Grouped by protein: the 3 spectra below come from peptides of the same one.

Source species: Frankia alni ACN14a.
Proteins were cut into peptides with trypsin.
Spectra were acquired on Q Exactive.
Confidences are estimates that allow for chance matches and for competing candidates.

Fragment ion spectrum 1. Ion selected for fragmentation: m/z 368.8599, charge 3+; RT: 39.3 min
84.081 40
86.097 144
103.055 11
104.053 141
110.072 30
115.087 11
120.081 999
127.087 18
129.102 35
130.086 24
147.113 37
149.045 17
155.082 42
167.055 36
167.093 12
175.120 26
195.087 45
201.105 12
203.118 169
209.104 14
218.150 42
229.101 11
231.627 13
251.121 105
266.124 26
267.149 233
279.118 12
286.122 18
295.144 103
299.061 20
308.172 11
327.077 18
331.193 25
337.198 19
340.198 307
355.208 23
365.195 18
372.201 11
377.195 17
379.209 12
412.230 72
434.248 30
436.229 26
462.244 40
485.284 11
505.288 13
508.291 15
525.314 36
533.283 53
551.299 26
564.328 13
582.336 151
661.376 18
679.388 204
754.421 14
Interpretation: FFMPGLGHAK
Estimated confidence: 0.99
Interpreted peaks: y1 = 147.113, y2 = 218.150, y3 = 355.208, y4 = 412.230, y5 = 525.314, y6 = 582.336, y7 = 679.388, y7++ = 340.198, b2 = 295.144, y1-H2O = 129.102, y1-NH3 = 130.086, y3-H2O = 337.198, y5-NH3 = 508.291, a2 = 267.149, int. PG-CO = 127.087, int. PG = 155.082, int. GH-CO = 167.093, int. GH = 195.087, int. MP-CO = 201.105, int. HA = 209.104, int. MP = 229.101, int. FM-CO = 251.121, int. GHA = 266.124, int. FM = 279.118, int. MPG = 286.122, int. LGH = 308.172, int. GLGH = 365.195, int. LGHA = 379.209, int. PGLGH = 462.244, int. PGLGHA = 533.283, imm K-NH3 = 84.081, imm L/I = 86.097, imm M = 104.053, imm H = 110.072, imm F = 120.081

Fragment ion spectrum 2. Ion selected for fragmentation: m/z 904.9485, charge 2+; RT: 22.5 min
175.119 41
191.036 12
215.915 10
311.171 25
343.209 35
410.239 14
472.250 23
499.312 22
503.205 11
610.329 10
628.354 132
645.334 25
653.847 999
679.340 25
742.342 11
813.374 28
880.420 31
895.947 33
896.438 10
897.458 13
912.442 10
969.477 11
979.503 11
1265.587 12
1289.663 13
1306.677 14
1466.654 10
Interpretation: ASGATDPAAAVGPDERPAR
Estimated confidence: 0.99
Interpreted peaks: y1 = 175.119, y3 = 343.209, y4 = 499.312, y5 = 628.354, y8 = 897.458, y13 = 1306.677, y13++ = 653.847, b6 = 503.205, b9 = 742.342, b10 = 813.374, b11 = 912.442, b12 = 969.477, y8-NH3 = 880.420, y9-NH3 = 979.503, y13-NH3 = 1289.663, y13-NH3++ = 645.334, precursor-H2O++ = 895.947, precursor-NH3++ = 896.438, int. PAAA = 311.171, int. PAAAV = 410.239

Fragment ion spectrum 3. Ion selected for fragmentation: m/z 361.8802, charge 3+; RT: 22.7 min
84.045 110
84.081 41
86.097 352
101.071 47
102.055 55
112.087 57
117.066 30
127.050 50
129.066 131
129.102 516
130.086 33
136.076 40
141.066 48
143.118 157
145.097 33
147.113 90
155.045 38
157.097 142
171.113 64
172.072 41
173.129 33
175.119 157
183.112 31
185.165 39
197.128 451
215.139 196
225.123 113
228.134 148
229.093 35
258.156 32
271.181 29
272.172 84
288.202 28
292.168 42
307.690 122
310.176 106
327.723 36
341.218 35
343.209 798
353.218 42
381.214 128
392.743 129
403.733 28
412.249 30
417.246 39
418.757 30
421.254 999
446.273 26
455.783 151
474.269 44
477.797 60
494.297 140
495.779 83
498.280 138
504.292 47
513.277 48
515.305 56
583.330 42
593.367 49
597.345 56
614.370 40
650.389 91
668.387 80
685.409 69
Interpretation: ELGVAVSRPR
Estimated confidence: 0.99
Interpreted peaks: y1 = 175.119, y2 = 272.172, y4 = 515.305, y4++ = 258.156, y5 = 614.370, y5++ = 307.690, y6 = 685.409, y6++ = 343.209, y7++ = 392.743, y8++ = 421.254, y9++ = 477.797, y4-NH3 = 498.280, y5-NH3 = 597.345, y6-NH3 = 668.387, y8-H2O++ = 412.249, b2-H2O = 225.123, b4-H2O = 381.214, a1 = 102.055, a2 = 215.139, int. GV-CO = 129.102, int. LG-CO = 143.118, int. GV = 157.097, int. LG = 171.113, int. GVA = 228.134, int. LGVA = 341.218, imm E-H2O = 84.045, imm L/I = 86.097, imm R-NH3 = 112.087

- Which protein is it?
  Glycosyl transferase (FRAAL1236, Q0RRC3).

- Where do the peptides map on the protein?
  ASGATDPAAAVGPDERPAR (5-23), ELGVAVSRPR (259-268), FFMPGLGHAK (350-359).

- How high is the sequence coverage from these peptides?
  The peptides cover 39 of the 539 residues, i.e. 7%.